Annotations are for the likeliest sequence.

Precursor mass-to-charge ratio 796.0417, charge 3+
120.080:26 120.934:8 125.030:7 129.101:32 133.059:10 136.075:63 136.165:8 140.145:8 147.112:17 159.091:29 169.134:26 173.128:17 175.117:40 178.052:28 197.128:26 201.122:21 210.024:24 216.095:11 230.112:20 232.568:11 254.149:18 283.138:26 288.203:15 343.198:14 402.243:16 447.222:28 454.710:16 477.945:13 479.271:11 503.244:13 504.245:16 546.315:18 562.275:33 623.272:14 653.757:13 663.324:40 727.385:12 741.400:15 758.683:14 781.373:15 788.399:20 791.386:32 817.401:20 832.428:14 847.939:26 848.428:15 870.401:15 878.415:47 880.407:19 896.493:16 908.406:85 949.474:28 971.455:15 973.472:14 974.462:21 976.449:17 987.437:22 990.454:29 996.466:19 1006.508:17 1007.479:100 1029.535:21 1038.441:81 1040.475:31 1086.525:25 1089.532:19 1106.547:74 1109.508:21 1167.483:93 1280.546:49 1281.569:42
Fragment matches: y1 +R = 175.117; y2 +I = 288.203; y3 +N = 402.243; y4 +C(cam) = 562.275; y5 +T = 663.324; y6 +Q = 791.386; y7 +S = 878.415; y8 +C(cam) = 1038.441; y9 +E = 1167.483; b5 = 623.272; b8 +GDI = 908.406; b8^2 = 454.710; b9 +V = 1007.479; b9^2 = 504.245; b10 +V = 1106.547; b9-17 = 990.454; b10-17 = 1089.532; int(QT) = 230.112
Match: EHLNEGDIVVIEC(cam)SQTC(cam)NIR
Est. probability: 0.99
Not ruled out: none in contention
Mods: carbamidomethylation on C13 and carbamidomethylation on C17 | Residues whose order the peaks leave open: E1-E5, G6-I8

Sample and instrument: Cleaved with trypsin. Fragment spectra were generated by HCD and measured on LTQ Orbitrap Elite.